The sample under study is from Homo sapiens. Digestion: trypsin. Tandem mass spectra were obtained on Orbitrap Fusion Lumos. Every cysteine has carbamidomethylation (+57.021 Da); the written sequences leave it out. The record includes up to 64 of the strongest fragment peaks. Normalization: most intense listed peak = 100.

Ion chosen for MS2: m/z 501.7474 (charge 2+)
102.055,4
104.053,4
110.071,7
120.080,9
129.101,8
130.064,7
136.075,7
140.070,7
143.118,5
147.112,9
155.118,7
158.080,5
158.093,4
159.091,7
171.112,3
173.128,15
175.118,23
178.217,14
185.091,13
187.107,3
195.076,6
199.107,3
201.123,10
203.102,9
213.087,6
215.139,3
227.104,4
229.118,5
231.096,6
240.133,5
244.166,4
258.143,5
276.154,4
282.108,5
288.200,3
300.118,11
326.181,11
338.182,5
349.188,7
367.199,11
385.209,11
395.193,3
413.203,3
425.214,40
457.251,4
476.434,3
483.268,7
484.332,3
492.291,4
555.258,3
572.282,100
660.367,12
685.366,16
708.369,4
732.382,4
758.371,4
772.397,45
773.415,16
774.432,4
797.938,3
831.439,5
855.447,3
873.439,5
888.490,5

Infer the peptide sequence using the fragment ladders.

The neutral mass calculated from the precursor m/z 501.7474 and charge 2+ is 1001.480 Da.

Take water plus a proton (19.018) as the start and read the y series from the C-terminus:
y1 175.118: +156.100 = R
y2 338.182: +163.064 = Y
y3 425.214: +87.032 = S
y4 572.282: +147.068 = F
y5 685.366: +113.084 = L/I
y6 772.397: +87.031 = S
y7 873.439: +101.042 = T
End of the y ladder to MH+: 129.05 = E

The match is ETSIFSYR (calculated mass 1001.482 Da). The mass differences alone cannot distinguish L from I.

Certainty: 0.99
Assigned peaks: 572.282: y4, 772.397: y6, 425.214: y3, 175.118: y1, 685.366: y5, 173.128: int. SI-CO, 300.118: b3-H2O, 201.123: int. SI, 120.080: immonium F, 203.102: a2, 136.075: immonium Y, 213.087: b2-H2O, 231.096: b2, 873.439: y7, 338.182: y2, 158.093: y1-NH3, 102.055: a1, 413.203: b4-H2O, 555.258: y4-NH3